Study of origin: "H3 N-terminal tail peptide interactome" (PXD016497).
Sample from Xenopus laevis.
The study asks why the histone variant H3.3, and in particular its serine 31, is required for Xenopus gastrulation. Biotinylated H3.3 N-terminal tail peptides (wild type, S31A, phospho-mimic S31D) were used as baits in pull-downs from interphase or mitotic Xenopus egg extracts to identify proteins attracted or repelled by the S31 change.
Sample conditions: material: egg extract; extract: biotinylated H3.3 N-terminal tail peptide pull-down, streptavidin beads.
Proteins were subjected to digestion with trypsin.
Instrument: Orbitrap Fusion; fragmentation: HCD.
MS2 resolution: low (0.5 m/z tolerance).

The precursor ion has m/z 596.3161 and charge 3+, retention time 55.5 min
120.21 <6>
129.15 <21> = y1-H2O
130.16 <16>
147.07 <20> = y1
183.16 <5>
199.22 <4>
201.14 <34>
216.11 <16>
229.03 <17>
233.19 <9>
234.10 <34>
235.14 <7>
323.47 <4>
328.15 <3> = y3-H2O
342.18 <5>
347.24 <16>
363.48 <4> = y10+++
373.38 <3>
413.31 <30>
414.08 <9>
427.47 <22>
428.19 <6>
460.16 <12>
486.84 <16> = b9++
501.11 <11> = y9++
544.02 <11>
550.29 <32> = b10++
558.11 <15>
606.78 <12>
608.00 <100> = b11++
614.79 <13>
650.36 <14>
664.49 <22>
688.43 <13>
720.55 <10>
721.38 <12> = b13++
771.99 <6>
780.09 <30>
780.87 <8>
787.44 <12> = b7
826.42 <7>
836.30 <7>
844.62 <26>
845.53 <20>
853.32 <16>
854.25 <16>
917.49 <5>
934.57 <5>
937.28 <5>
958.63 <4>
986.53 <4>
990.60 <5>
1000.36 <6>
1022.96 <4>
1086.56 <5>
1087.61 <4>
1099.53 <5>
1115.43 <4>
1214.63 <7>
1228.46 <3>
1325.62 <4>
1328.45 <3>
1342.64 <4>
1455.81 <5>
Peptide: NSATYYSKGKDLLAQK
Conf.: probable, 85%
Molecular formula: C79H127N21O26 | Calculated monoisotopic mass: 1785.9261 Da | Mass error: +0.2 ppm | Explained intensity: 29% | Bond coverage: 7 of 15 | Precursor neutral mass: 1785.926 Da | Residues the ladder does not order: N1-Y6, K8-G9, A14-Q15